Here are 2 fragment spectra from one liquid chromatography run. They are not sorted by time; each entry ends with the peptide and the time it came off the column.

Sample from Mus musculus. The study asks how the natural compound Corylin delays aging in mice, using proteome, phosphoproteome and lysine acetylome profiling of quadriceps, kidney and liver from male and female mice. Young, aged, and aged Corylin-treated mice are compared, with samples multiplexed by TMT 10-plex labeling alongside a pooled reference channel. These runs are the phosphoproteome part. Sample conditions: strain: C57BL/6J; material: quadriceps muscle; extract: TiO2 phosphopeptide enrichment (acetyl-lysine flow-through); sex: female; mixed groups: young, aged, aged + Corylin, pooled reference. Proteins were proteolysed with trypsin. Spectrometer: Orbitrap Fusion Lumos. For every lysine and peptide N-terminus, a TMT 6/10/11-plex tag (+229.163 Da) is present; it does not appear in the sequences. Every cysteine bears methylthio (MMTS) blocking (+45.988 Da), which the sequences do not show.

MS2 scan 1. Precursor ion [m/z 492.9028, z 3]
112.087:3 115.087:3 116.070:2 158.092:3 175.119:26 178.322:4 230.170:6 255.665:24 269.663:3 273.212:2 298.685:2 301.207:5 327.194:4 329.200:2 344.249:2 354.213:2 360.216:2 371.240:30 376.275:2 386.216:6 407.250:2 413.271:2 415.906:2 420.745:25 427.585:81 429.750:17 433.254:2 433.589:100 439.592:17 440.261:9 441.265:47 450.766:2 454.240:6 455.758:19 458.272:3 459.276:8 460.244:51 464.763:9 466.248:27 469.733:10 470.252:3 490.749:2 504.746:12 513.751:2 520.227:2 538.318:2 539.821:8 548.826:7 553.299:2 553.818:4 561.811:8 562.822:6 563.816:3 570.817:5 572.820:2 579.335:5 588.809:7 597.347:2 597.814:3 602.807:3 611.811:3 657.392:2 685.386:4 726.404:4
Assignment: AAS[Phospho]PFRS[Phospho]PVR
ID confidence: high
Also possible: none
Fragment ions:
m/z 112.087: immonium R-NH3
m/z 158.092: y(1)-NH3
m/z 175.119: y(1)
m/z 230.170: intact tag
m/z 273.212: a(1)
m/z 298.685: y(5)-H3PO4++
m/z 301.207: b(1)
m/z 344.249: a(2)
m/z 354.213: y(3)-NH3
m/z 371.240: y(3)
m/z 420.745: y(7)-H3PO4++
m/z 440.261: y(4)-H3PO4
m/z 441.265: b(3)-H3PO4
m/z 460.244: prec-H3PO4+++
m/z 469.733: y(7)++
m/z 504.746: b(7)-H3PO4++
m/z 520.227: y(4)-H2O
m/z 538.318: b(4)-H3PO4
m/z 602.807: b(9)-H3PO4++
m/z 685.386: b(5)-H3PO4
RT: 31.4 min

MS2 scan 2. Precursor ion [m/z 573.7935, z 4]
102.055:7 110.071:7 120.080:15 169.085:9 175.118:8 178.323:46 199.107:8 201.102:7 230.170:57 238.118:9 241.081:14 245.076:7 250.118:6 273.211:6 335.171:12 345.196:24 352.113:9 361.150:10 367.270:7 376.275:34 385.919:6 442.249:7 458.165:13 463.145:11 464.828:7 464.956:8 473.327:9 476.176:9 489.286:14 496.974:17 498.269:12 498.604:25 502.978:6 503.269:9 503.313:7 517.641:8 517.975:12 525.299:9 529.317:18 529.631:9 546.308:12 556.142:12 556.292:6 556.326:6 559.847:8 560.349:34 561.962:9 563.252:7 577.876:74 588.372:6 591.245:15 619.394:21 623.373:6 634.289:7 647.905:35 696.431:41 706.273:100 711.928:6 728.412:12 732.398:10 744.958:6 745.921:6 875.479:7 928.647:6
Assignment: DPCDPPGT[Phospho]PEAIIVKR
ID confidence: high
Also possible: none
Fragment ions:
m/z 102.055: immonium E
m/z 175.118: y(1)
m/z 230.170: intact tag
m/z 345.196: b(1)
m/z 442.249: b(2)
m/z 464.828: y(6)++
m/z 529.631: y(12)+++
m/z 563.252: a(3)
m/z 577.876: y(8)++
m/z 591.245: b(3)
m/z 619.394: y(9)-H3PO4++
m/z 623.373: internal PEAIIV
m/z 647.905: y(10)-H3PO4++
m/z 696.431: y(11)-H3PO4++
m/z 706.273: b(4)
m/z 744.958: y(12)-H3PO4++
m/z 928.647: y(6)
RT: 60.9 min